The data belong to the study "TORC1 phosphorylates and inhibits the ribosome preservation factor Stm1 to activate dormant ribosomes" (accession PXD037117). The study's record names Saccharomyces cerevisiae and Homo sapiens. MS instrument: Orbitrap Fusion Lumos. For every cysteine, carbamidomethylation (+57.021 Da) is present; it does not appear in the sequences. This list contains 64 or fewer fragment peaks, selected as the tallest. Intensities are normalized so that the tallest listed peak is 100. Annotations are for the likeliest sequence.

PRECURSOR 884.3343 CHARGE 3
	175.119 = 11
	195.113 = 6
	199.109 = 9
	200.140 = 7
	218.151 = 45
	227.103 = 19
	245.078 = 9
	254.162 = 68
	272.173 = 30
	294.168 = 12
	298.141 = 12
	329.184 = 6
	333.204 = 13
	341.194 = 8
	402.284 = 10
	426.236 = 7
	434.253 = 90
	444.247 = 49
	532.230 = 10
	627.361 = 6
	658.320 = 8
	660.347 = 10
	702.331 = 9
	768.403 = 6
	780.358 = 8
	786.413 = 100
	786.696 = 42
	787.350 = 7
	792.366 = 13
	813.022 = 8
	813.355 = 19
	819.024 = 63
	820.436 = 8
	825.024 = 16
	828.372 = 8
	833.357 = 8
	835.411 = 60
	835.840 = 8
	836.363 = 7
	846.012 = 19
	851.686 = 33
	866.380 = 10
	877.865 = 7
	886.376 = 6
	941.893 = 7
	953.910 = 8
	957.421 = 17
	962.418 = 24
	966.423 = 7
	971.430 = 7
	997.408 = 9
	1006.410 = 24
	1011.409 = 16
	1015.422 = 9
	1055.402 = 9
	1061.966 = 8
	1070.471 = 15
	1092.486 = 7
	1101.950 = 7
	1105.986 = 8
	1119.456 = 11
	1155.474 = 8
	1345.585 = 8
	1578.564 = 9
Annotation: 218.151 (y2), 444.247 (y4), 702.331 (y6), 254.162 (b2), 532.230 (b4), 957.421 (b8), 200.140 (y2-H2O), 329.184 (y3-H2O), 426.236 (y4-H2O), 886.376 (y8-H3PO4), 1011.409 (y17-H3PO4^2), 333.204 (b3-H2O), 434.253 (b4-H3PO4), 660.347 (b6-H3PO4), 1055.402 (b17-H3PO4^2), 851.686 (prec-H3PO4^3), 298.141 (internal-PEA)
Call: RPPT(ph)PEAQS(ph)EEERS(ph)DEEPEAK
Probability correct: 99%
Mods: phosphorylation on T4, phosphorylation on S9 and phosphorylation on S14; Molecular formula: C98H158N29O51P3; Mass error: -2.4 ppm; Intensity explained: 36%; Neutral mass: 2649.981 Da